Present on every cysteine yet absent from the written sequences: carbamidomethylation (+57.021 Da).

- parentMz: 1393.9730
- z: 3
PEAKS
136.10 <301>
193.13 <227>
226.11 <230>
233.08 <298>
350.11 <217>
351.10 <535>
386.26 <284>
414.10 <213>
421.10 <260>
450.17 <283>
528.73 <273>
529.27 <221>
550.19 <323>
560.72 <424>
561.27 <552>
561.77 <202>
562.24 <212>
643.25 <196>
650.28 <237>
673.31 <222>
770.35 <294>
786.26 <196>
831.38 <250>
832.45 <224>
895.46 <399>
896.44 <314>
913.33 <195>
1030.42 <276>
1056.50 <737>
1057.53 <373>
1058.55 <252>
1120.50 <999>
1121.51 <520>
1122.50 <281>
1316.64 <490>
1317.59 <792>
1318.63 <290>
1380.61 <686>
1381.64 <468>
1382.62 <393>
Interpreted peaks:
mz,ion
351.10,y3 +GM(+15.99)K
450.17,y4 +V
226.11,y4 2+
650.28,y6 +TV
895.46,y9 +GTS
1120.50,y11 +PQ
561.27,y11 2+
1380.61,y13 +PY
350.11,b3 +GYE
421.10,b4 +A
550.19,b5 +E
193.13,a2
136.10,Imm-Y
1121.51,y11 iso1
1381.64,y13 iso1
Match: GYEAEINSYTDSYEYLQNFGENIVPYPQGTSTVVGM(+15.99)K [0.90]
PTMs: oxidation on M36 | Formula: C186H271N43O65S | Theoretical neutral mass: 4178.8943 Da | Precursor error: +0.7 ppm | Share of listed intensity explained: 44% | Backbone bonds with an ion: 9 of 36 | Protein's organism: Trichodesmium erythraeum | Stretches of unproven order: G1-E3, I6-V24, P25-Y26, P27-Q28, G29-S31, T32-V33, G35-K37

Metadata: The sample was sourced from Trichodesmium erythraeum IMS101. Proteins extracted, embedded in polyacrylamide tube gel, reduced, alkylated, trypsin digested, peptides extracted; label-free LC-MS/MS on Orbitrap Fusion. The sample: strain: IMS101. Proteins were digested with trypsin. Source instrument: Orbitrap Fusion. Low-resolution MS/MS; allow 0.5 m/z on fragment masses.